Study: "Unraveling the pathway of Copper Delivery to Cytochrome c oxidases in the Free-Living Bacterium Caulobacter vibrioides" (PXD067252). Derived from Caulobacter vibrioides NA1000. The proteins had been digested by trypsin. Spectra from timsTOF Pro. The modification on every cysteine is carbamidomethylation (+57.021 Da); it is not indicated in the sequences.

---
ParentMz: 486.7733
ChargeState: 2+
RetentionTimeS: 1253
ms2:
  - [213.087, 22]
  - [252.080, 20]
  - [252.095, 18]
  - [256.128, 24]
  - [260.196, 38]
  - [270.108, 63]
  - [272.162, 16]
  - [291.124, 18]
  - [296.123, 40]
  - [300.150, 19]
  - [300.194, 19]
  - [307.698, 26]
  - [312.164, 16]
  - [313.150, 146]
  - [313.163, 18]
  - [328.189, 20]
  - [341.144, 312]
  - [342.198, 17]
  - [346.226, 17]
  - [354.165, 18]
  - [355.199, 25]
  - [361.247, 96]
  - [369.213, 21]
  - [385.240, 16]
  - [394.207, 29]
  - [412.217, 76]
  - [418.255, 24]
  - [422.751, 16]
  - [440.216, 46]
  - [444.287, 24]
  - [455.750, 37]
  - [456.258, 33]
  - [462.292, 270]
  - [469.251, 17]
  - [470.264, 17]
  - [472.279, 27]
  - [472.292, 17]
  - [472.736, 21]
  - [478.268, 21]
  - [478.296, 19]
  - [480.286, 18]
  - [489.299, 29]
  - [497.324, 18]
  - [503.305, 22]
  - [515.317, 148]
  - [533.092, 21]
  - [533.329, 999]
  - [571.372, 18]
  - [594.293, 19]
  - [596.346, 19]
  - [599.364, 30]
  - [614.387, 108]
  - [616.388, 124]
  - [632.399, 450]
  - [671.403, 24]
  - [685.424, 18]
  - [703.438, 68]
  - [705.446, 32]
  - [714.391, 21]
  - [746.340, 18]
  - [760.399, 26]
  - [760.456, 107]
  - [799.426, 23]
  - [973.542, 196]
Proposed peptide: (pyro)-ETGAVATTLK (0.75); alternatively other (0.25)
What each peak is:
* 260.196 = y2
* 361.247 = y3
* 462.292 = y4
* 533.329 = y5
* 632.399 = y6
* 703.438 = y7
* 760.456 = y8
* 213.087 = b2
* 270.108 = b3
* 341.144 = b4
* 440.216 = b5
* 444.287 = y4-H2O
* 515.317 = y5-H2O
* 614.387 = y6-H2O
* 307.698 = y6-H2O^2
* 685.424 = y7-H2O
* 252.095 = b3-H2O
* 594.293 = b7-H2O
* 313.150 = a4
* 412.217 = a5
* 272.162 = VAT internal